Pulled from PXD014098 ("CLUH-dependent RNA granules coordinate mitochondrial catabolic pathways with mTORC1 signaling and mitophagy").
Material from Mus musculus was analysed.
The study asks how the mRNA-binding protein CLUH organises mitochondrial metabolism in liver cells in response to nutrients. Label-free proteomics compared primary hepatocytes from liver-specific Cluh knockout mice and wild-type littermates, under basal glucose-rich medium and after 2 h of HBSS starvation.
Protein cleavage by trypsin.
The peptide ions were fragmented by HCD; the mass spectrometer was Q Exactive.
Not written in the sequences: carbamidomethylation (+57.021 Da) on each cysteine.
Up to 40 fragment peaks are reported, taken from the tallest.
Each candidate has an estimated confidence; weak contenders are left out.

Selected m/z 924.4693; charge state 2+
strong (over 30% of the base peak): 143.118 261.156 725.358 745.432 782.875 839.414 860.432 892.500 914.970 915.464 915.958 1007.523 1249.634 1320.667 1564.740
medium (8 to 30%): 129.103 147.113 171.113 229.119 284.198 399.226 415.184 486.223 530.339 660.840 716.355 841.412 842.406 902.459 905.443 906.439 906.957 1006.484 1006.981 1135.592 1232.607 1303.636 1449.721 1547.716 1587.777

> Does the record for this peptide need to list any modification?
No, nothing to report.

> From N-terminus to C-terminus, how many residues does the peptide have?
Residue count: 16.

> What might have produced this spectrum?
1. GLIDEANQDFTNRINK - 99%

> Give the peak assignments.
- y1-H2O, 129.10
- a2, 143.12
- y1, 147.11
- b2, 171.11
- int. ID, 229.12
- y2, 261.16
- b3, 284.20
- b4, 399.23
- y4, 530.34
- y11 2+, 660.84
- y12-H2O 2+, 716.36
- y12 2+, 725.36
- y6, 745.43
- y13 2+, 782.88
- y14 2+, 839.41
- b8, 841.41
- b15-H2O 2+, 842.41
- y7, 892.50
- precursor-H2O 2+, 915.46
- precursor-NH3 2+, 915.96
- y8, 1007.52
- y9, 1135.59
- y10-NH3, 1232.61
- y10, 1249.63
- y11-NH3, 1303.64
- y11, 1320.67
- y12, 1449.72
- y13-NH3, 1547.72
- y13, 1564.74
- b14, 1587.78

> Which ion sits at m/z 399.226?
You are looking at b4 at m/z 399.226, which corresponds to the first 4 residues (GLID), charge 1+.